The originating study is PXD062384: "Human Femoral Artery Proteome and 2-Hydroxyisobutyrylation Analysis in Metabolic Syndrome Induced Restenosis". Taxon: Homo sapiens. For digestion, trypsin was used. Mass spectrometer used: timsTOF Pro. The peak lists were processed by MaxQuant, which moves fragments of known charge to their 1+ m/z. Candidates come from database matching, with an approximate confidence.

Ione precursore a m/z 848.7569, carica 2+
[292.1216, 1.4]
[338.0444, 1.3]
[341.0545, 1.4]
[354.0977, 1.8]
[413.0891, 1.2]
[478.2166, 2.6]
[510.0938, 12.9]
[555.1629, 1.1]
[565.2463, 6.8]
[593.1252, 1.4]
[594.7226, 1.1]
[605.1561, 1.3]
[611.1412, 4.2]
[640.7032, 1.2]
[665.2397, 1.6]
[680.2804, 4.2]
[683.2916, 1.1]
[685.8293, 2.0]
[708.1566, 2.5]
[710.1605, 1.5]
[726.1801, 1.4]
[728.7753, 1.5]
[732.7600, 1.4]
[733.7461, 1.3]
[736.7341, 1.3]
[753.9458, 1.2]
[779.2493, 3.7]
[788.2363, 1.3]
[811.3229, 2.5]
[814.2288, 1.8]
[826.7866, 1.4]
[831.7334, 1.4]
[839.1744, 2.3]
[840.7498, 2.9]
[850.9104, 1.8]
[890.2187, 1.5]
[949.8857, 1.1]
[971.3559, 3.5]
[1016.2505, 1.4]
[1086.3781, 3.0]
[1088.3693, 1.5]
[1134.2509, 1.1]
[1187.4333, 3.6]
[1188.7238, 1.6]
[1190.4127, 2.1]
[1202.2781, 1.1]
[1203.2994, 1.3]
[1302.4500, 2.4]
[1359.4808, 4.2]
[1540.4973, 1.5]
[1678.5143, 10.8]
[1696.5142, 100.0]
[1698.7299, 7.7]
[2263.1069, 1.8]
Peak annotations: 478.2166 -> y4; 565.2463 -> y5 +S; 680.2804 -> y6 +D; 811.3229 -> y7 +M; 971.3559 -> y8 +C(cam); 1086.3781 -> y9 +D; 1187.4333 -> y10 +T; 1302.4500 -> y11 +D; 1359.4808 -> y12 +G; 338.0444 -> b2 +C(cys)D; 510.0938 -> b4 +GD; 611.1412 -> b5 +T; 726.1801 -> b6 +D; 593.1252 -> b5-H2O; 708.1566 -> b6-H2O; 1696.5142 -> prec
Hits: {"C(cys)DGDTDC(cam)MDSSDEK": "high, 85%"}
Precursor error: -0.7 ppm
Matched intensity: 68%
Cleavages seen: 9 of 13
Source protein: Prolow-density lipoprotein receptor-related protein 1 (LRP1, Q07954)
Residues: 1082-1095
Neutral mass: 1695.499 Da